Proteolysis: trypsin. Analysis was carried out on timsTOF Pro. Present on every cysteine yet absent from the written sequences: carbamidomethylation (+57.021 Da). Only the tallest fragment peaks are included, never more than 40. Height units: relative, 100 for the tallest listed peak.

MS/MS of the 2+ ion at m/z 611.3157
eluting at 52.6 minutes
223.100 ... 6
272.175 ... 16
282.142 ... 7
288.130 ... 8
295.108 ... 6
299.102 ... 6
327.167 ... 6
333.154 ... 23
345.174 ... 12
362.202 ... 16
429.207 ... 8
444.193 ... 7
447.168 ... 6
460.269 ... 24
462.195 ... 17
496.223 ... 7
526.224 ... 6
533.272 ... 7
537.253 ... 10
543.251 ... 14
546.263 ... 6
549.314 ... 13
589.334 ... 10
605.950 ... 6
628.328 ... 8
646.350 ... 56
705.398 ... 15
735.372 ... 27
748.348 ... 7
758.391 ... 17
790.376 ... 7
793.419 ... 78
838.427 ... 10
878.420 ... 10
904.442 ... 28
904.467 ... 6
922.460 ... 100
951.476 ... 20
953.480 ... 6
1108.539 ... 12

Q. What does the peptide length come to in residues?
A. A total of 10 residues.

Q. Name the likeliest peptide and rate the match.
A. LWEFGQVQSK - 0.99

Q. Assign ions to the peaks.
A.
m/z 272.175: a2
m/z 333.154: FGQ internal
m/z 345.174: y3-NH3
m/z 362.202: y3
m/z 429.207: b3
m/z 462.195: EFGQ internal
m/z 546.263: y9-NH3++
m/z 589.334: y5
m/z 646.350: y6
m/z 793.419: y7
m/z 904.442: y8-H2O
m/z 922.460: y8
m/z 1108.539: y9

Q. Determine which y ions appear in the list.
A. y3, y5, y6, y7, y8 and y9.